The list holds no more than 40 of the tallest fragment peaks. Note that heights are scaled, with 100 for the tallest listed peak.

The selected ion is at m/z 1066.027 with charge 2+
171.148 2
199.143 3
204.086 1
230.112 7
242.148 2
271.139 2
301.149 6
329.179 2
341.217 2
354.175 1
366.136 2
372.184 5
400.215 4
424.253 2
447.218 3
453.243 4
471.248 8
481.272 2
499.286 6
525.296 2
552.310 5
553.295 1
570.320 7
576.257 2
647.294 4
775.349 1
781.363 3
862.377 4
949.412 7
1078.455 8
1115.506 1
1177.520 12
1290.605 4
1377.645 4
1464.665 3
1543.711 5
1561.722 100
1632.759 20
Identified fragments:
m/z 447.22: y5+
m/z 576.26: y6+
m/z 647.29: y7+
m/z 775.35: y8+
m/z 862.38: y9+
m/z 949.41: y10+
m/z 1078.46: y11+
m/z 1177.52: y12+
m/z 1290.61: y13+
m/z 1377.65: y14+
m/z 1464.67: y15+
m/z 1561.72: y16+
m/z 781.36: y16++
m/z 1632.76: y17+
m/z 199.14: b2+
m/z 499.29: b5+
m/z 570.32: b6+
m/z 372.18: y4-H2O+
m/z 1543.71: y16-H2O+
m/z 481.27: b5-H2O+
m/z 552.31: b6-H2O+
m/z 553.30: b6-NH3+
m/z 171.15: a2+
m/z 230.11: int. TQ
m/z 271.14: int. QAA
m/z 301.15: int. TQA
m/z 329.18: int. VTQ
m/z 400.22: int. VTQA
Rank 1: VVTQAAPSSIVESSQAEGGGEK
Confidence in the match: secure
PTMs: none
Formula: C88H147N25O36
Share of listed intensity explained: 90%
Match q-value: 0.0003
Residues whose order the peaks leave open: T3-A5, G18-K22

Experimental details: The analysed material came from Arabidopsis thaliana. Proteins were cut into peptides with trypsin.